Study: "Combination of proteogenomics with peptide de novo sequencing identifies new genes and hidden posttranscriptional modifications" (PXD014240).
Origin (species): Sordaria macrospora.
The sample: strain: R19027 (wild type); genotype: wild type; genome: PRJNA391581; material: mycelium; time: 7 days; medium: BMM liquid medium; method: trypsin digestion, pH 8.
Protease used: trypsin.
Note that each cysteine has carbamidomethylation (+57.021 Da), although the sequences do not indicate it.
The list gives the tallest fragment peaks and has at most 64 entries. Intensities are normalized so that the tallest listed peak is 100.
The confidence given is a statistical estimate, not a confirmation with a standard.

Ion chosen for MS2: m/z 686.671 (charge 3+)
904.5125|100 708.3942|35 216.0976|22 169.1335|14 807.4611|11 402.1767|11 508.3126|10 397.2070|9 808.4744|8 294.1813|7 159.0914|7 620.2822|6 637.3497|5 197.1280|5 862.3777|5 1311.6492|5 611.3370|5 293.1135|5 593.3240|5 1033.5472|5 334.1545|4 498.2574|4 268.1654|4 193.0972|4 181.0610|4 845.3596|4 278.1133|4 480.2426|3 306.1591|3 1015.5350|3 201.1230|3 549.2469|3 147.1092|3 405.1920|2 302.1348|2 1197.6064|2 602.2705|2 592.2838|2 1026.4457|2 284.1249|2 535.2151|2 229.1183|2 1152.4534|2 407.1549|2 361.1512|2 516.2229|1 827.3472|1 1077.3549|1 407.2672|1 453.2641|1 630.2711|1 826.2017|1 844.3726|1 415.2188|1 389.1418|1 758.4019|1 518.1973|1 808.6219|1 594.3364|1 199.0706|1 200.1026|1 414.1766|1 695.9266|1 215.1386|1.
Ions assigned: 159.0914: W immonium | 169.1335: int. PV-28 | 197.1280: int. PV | 199.0706: b2-17 | 200.1026: int. AQ | 215.1386: int. TL | 216.0976: b2 | 268.1654: int. PVA | 278.1133: int. GGY | 284.1249: int. AET-18 | 293.1135: int. YE | 294.1813: y2 | 302.1348: int. AET | 306.1591: int. WF-28 | 334.1545: int. WF | 397.2070: int. EPVA | 402.1767: b3 | 405.1920: int. WFA | 407.1549: int. GGYE | 407.2672: y3 | 415.2188: int. AETL | 498.2574: int. PVAET | 508.3126: y4 | 549.2469: b4 | 592.2838: a5 | 602.2705: b5-18 | 611.3370: int. PVAETL | 620.2822: b5 | 637.3497: y5 | 708.3942: y6 | 807.4611: y7 | 844.3726: b8-18 | 845.3596: b8-17 | 862.3777: b8 | 904.5125: y8 | 1033.5472: y9
Assignment: SQWFAQGGYEPVAETLFK
Confidence in the match: 99%
PTMs: none | Bond coverage: 13 of 17 | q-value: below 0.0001 | Protein: Cobalamin-independent methionine synthase MetE C-terminal/archaeal domain-containing protein (SMACR_06023, A0A8S8ZCZ2) | Location: 329-346